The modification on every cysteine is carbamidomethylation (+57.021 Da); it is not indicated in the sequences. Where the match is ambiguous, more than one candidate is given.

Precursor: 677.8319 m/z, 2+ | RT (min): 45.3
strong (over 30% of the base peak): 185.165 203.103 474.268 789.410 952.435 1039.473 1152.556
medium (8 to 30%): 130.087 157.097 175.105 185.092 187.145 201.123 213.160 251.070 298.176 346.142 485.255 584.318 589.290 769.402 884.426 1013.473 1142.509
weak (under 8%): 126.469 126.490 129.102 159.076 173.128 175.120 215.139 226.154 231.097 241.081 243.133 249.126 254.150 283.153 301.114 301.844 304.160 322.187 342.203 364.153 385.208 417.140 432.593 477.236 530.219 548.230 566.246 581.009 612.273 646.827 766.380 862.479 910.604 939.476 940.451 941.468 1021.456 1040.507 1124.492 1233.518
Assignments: y1+ +R at 175.12 | y2+ +E at 304.16 | y4+ +GL at 474.27 | y5+ +D at 589.29 | y7+ +IS at 789.41 | y8+ +M(+31.99) at 952.44 | y9+ +S at 1039.47 | y10+ +L at 1152.56 | b2+ +TT at 203.10 | b5+ +LSM(+31.99) at 566.25 | b7+ +IS at 766.38 | y9-H2O+ at 1021.46 | b2-H2O+ at 185.09 | b3-H2O+ at 298.18 | b4-H2O+ at 385.21 | b5-H2O+ at 548.23 | a2+ at 175.11 | internal LS-CO at 173.13 | internal TL-CO at 187.15 | internal LS at 201.12 | internal TL at 215.14 | internal LE at 243.13 | internal SM(+31.99) at 251.07 | internal LSM(+31.99)-H2O at 346.14 | internal LSM(+31.99) at 364.15 | internal LSM(+31.99)I at 477.24
Interpretation: TTLSM(+31.99)ISDGLER (confidence 0.90)
Mods: dioxidation on M5; Calculated mass: 1353.6446 Da; Intensity explained: 63%; Cleavages seen: 8 of 11; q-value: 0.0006; Organism: Sordaria macrospora; Measured neutral mass: 1353.649 Da

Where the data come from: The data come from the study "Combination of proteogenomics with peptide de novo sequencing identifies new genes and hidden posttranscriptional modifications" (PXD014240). Source organism: Sordaria macrospora. Sample details: strain: R19027 (wild type); genotype: wild type; genome: PRJNA391581; material: mycelium; time: 7 days; medium: BMM liquid medium; method: trypsin digestion, pH 8. Protease for the digest: trypsin.